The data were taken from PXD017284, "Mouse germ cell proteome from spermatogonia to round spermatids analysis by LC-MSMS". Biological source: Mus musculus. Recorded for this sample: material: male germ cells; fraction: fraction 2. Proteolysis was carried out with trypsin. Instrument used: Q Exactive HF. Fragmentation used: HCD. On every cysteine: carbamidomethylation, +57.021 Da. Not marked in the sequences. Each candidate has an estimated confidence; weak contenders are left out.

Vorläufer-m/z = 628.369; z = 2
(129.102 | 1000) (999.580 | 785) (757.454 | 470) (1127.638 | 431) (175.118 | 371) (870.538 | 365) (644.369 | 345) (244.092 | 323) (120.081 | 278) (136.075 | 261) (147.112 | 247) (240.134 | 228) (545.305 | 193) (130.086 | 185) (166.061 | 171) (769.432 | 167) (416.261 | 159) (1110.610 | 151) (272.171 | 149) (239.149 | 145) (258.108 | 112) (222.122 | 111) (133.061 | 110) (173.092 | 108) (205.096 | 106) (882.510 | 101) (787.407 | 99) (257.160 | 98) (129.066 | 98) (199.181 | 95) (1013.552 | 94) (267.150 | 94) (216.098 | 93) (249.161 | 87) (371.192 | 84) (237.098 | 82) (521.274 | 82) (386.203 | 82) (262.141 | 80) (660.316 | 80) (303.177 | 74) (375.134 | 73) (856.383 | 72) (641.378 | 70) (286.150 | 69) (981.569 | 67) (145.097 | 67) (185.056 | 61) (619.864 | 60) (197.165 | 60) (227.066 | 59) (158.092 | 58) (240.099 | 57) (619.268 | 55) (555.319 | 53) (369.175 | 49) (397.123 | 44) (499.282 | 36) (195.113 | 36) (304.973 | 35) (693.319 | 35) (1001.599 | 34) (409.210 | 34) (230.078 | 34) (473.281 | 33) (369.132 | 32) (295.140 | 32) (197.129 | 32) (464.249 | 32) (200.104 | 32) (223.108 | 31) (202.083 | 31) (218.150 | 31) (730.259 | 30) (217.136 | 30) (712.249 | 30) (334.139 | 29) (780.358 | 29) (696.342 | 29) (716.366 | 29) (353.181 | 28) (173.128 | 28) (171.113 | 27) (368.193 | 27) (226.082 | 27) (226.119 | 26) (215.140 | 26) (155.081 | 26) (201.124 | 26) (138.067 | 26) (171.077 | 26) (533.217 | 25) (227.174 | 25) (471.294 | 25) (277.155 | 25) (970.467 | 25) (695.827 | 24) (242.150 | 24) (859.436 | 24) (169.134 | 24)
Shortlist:
* KQELLVEIQR, 99%
Mods: none; Theoretical neutral mass: 1254.7296 Da; Share of listed intensity explained: 44%; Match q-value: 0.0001; Protein match: Cytohesin-2 (Cyth2, P63034); Residues: 26-35; Species: Mus musculus; Order not shown by the fragments: none
Peak labels: y1-NH3 at 158.092; y1 at 175.118; int LL-CO at 199.181; int LL at 227.174; b2-H2O at 239.149; int QE-H2O at 240.099; b2-NH3 at 240.134; int IQ at 242.150; b2 at 257.160; int QE at 258.108; y2-NH3 at 286.150; y2 at 303.177; int QEL-H2O at 353.181; b3-H2O at 368.193; b3-NH3 at 369.175; int QEL at 371.192; b3 at 386.203; y3 at 416.261; a4 at 471.294; b4 at 499.282; y4 at 545.305; y9-H2O(2+) at 555.319; y5 at 644.369; y6 at 757.454; y7 at 870.538; y8-H2O at 981.569; y8 at 999.580; y9-NH3 at 1110.610; y9 at 1127.638